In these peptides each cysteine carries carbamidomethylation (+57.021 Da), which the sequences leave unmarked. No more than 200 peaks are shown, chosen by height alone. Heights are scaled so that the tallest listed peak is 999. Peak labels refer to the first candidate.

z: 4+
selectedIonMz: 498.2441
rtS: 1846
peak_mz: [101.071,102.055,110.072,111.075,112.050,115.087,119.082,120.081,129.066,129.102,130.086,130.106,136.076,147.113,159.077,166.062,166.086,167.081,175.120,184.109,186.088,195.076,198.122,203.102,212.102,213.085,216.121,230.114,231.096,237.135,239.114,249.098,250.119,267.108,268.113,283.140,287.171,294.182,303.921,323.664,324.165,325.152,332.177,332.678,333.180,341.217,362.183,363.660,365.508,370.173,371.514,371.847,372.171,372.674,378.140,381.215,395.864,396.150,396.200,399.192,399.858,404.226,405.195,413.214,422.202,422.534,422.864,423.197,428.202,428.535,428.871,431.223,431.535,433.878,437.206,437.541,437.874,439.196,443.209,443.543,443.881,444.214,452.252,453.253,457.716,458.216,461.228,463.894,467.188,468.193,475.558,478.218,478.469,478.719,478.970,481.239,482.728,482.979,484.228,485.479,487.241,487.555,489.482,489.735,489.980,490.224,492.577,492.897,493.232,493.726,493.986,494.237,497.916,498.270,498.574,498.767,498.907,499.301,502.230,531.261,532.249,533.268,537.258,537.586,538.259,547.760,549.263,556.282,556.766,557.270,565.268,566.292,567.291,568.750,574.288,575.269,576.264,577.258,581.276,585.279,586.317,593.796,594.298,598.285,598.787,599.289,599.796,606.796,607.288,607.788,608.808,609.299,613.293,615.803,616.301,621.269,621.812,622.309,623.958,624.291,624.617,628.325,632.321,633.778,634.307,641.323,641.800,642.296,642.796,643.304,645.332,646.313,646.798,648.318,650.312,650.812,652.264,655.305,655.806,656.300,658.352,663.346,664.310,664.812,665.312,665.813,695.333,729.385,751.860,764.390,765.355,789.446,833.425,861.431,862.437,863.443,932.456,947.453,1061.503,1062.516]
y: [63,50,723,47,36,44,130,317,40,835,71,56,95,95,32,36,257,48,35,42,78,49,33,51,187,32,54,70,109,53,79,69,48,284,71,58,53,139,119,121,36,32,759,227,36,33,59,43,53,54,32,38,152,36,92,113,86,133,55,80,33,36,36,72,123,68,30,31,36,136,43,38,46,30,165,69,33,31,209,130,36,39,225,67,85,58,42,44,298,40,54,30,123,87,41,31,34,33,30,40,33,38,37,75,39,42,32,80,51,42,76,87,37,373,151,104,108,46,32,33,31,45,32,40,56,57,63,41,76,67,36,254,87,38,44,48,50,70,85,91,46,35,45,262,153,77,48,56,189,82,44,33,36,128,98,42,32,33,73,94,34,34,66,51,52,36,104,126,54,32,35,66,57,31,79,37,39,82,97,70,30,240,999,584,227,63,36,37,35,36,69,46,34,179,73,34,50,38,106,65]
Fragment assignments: {"664.310": "b12++", "332.177": "y6++", "110.072": "imm(H)", "664.812": "b12++ iso1", "498.270": "int PNASK", "120.081": "imm(F)", "467.188": "b4", "267.108": "b2", "598.285": "b11-H2O++", "166.086": "y1", "566.292": "y5", "663.346": "y6", "332.678": "y6++ iso1", "665.312": "b12++ iso2", "452.252": "y4", "443.209": "b12+++", "607.288": "b11++", "212.102": "int NP", "598.787": "b11-H2O++ iso1", "294.182": "y2", "396.150": "b3", "443.543": "b12+++ iso1", "323.664": "y6-NH3++", "381.215": "y3", "655.806": "b12-NH3++", "378.140": "b3-H2O", "567.291": "y5 iso1", "494.237": "precursor-NH3++++ iso1", "457.716": "b8++", "655.305": "b12-H2O++", "607.788": "b11++ iso1", "239.114": "a2", "186.088": "int NA", "599.289": "b11-H2O++ iso2", "556.766": "b10++", "493.986": "precursor-NH3++++", "268.113": "b2 iso1", "249.098": "b2-H2O", "557.270": "b10++ iso1", "453.253": "y4 iso1", "646.313": "y6-NH3", "549.263": "y5-NH3", "665.813": "b12++ iso3", "283.140": "int PNA", "458.216": "b8++ iso1", "547.760": "b10-H2O++", "370.173": "int PNAS", "475.558": "b13+++", "287.171": "int ASK", "203.102": "int TT", "102.055": "imm(E)", "111.075": "imm(H) iso1", "184.109": "int NP-CO", "621.269": "b6", "468.193": "b4 iso1", "444.214": "b12+++ iso3", "371.847": "b10+++ iso1", "324.165": "y6-NH3++ iso1", "443.881": "b12+++ iso2", "405.195": "b11+++", "333.180": "y6++ iso2", "645.332": "y6-H2O", "159.077": "int AS", "371.514": "b10+++", "537.258": "b15+++", "481.239": "y9-H2O++", "439.196": "a4"}
Rank 1: HEEAPGHRPTTNPNASKF
Estimated probability: 99%
Modified residues: none
Calculated monoisotopic mass: 1988.9453 Da
Matched intensity: 54%
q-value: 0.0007
Organism: Mus musculus
Cleavage: one end was not made by the enzyme
Stretches of unproven order: H1-E2, P5-G6, H7-R8, P9-T10

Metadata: The sample was taken from Mus musculus. Sample conditions: genotype: wild type; health: healthy. Digested with trypsin. The instrument in this experiment was Q Exactive HF-X; ions were fragmented by HCD.